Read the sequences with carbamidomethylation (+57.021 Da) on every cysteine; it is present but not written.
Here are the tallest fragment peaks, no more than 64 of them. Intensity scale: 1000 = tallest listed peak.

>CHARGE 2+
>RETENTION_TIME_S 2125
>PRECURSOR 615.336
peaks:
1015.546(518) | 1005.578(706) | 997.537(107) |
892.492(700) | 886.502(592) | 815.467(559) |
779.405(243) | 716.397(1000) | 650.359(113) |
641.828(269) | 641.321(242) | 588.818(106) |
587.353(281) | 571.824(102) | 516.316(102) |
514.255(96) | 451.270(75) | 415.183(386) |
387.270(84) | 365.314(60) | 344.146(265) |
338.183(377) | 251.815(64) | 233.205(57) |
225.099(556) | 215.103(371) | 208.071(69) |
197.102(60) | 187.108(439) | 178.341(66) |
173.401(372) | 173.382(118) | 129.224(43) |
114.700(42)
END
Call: SHLLEYLAQR
How sure: 99%
Mods: none; Molecular formula: C55H88N16O16; Calculated monoisotopic mass: 1228.6564 Da; Intensity explained: 32%; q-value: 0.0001; From protein: ATP-binding protein (FEAC_07720, A0A0D8FVM5); Precursor neutral mass: 1228.657 Da; Order not shown by the fragments: Y6-R10
Ion assignments:
mz,ion
650.359,y5
779.405,y6
892.492,y7
1005.578,y8
571.824,y9^2+
225.099,b2
338.183,b3
451.270,b4
197.102,a2

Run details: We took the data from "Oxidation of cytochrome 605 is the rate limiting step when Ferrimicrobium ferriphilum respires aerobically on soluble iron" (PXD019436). The sample under study is from Ferrimicrobium acidiphilum DSM 19497. Sample details: run type: fraction series; strain: DSM 19497; material: cells; fraction: basic reverse phase fraction 02. Proteolysis was carried out with trypsin. Data were collected with HCD fragmentation on Orbitrap Fusion.